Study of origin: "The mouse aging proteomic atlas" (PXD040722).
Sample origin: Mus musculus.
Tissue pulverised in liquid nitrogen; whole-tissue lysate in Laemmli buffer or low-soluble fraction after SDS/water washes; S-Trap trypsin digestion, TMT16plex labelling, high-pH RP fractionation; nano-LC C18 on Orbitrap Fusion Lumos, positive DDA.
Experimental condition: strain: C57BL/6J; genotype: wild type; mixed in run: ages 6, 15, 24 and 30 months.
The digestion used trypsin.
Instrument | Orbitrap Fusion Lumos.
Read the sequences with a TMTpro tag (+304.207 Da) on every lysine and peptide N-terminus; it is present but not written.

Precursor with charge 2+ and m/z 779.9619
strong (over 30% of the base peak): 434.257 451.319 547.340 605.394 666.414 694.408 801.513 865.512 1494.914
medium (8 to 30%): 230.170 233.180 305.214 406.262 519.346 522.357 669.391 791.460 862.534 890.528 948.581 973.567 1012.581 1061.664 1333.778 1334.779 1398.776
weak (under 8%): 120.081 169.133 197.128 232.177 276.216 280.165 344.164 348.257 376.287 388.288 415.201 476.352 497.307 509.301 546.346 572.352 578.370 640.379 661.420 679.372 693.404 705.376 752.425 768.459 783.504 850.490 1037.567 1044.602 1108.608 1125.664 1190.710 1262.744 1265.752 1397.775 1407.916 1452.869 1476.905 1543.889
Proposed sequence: EIFPVM(ox)AK 0.99
Modified residues: oxidation on M6 | Molecular formula: C60[13C]14H121N11[15N]4O18S | Mass error: +0.4 ppm | Intensity explained: 75% | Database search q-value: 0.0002 | Protein match: Mannose-1-phosphate guanylyltransferase catalytic subunit beta (Gmppb, Q8BTZ7) | Protein positions: 196-203 | Taxon: Mus musculus | Precursor neutral mass: 1557.909 Da | Order taken from the database: none
Assignments: 451.319: y1+ | 522.357: y2+ | 669.391: y3+ | 768.459: y4+ | 865.512: y5+ | 1012.581: y6+ | 1125.664: y7+ | 434.257: b1+ | 547.340: b2+ | 694.408: b3+ | 791.460: b4+ | 890.528: b5+ | 1037.567: b6+ | 1108.608: b7+ | 605.394: y3-CH4SO+ | 801.513: y5-CH4SO+ | 948.581: y6-CH4SO+ | 1061.664: y7-CH4SO+ | 973.567: b6-CH4SO+ | 1044.602: b7-CH4SO+ | 406.262: a1+ | 519.346: a2+ | 666.414: a3+ | 862.534: a5+ | 169.133: PV-CO internal | 197.128: PV internal | 344.164: PVM(ox) internal | 415.201: PVM(ox)A internal | 120.081: F immonium | 305.214: tag ion